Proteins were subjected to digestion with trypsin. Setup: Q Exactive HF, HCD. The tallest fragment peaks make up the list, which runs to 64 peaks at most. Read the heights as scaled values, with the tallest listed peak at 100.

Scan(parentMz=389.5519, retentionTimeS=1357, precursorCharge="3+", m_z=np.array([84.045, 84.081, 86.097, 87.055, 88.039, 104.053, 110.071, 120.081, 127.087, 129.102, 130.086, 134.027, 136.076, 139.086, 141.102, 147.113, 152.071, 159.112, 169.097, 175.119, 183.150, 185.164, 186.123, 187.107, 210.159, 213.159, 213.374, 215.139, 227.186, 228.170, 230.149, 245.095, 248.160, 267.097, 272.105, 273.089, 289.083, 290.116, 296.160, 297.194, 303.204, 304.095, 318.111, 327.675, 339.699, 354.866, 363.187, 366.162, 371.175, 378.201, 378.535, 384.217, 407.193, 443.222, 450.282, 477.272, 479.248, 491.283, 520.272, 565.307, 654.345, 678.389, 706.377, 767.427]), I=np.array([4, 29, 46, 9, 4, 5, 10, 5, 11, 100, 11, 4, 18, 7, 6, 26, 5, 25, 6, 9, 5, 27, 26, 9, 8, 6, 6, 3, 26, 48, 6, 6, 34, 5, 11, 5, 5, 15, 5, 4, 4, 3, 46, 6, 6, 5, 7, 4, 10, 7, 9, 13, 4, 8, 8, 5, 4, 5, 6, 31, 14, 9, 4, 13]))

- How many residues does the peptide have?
  Length: 10 residues.

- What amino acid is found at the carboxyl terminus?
  The residue is lysine (K).

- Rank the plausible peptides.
  NVSVIYKDTK - 0.99

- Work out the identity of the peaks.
  Imm-K-NH3 = 84.08, Imm-L/I = 86.10, a1 = 87.06, Imm-D = 88.04, y1-H2O = 129.10, y1-NH3 = 130.09, Imm-Y = 136.08, y1 = 147.11, a2 = 186.12, y2-H2O = 230.15, y2 = 248.16, y5^2 = 327.68, y3 = 363.19, y6^2 = 384.22, int. YKD = 407.19, y8^2 = 477.27, y4 = 491.28, int. IYKD = 520.27, y5 = 654.35, y6 = 767.43

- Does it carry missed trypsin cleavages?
  1 altogether: after K7.

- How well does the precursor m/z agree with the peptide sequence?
  With a calculated m/z of 389.5520, the error comes to -0.4 ppm.

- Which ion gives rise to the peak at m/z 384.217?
  The peak at m/z 384.217 belongs to y6^2, i.e. the last 6 residues (IYKDTK), charge 2+.